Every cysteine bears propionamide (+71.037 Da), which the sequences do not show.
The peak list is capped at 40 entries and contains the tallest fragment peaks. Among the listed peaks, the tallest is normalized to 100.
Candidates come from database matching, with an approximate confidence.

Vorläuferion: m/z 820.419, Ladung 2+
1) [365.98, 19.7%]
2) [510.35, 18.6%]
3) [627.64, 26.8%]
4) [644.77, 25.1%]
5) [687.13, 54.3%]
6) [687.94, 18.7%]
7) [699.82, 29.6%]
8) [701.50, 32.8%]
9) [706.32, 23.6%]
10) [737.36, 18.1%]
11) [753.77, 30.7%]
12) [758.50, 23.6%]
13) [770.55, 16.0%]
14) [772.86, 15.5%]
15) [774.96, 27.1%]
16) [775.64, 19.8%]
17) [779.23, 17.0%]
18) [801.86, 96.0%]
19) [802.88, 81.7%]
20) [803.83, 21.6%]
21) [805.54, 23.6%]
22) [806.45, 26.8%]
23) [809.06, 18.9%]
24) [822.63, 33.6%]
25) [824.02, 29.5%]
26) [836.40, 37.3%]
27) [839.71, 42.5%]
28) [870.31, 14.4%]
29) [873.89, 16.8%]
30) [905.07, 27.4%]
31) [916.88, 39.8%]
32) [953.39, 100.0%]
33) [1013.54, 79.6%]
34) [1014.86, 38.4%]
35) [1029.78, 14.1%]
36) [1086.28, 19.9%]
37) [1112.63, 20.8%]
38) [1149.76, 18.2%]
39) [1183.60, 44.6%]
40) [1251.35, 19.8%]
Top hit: KGSAIAVPNDPTNEAR, good
Modified residues: none; Theoretical neutral mass: 1638.8325 Da; Bond coverage: 4 of 15; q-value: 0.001; Taxon: Desulfovibrio falkowii; Measured neutral mass: 1638.823 Da; Residues whose order the peaks leave open: K1-I5, P8-D10, P11-R16
Fragment annotation:
  510.35 b6-H2O
  627.64 b7
  687.13 y6
  687.94 y6 13C
  953.39 b10
  1013.54 y9
  1112.63 y10
  1183.60 y11

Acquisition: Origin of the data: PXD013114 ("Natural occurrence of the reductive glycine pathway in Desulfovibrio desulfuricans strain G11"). The sample material stems from Desulfovibrio falkowii. Sample conditions: strain: G11 (DSM 7057); material: cells; medium: heterotrophic (acetate/H2/CO2/sulphate); time: late exponential phase. Protease used: trypsin. Note that the data were acquired on LTQ Orbitrap with CID fragmentation. The fragment scans are low resolution (about ±0.5 m/z).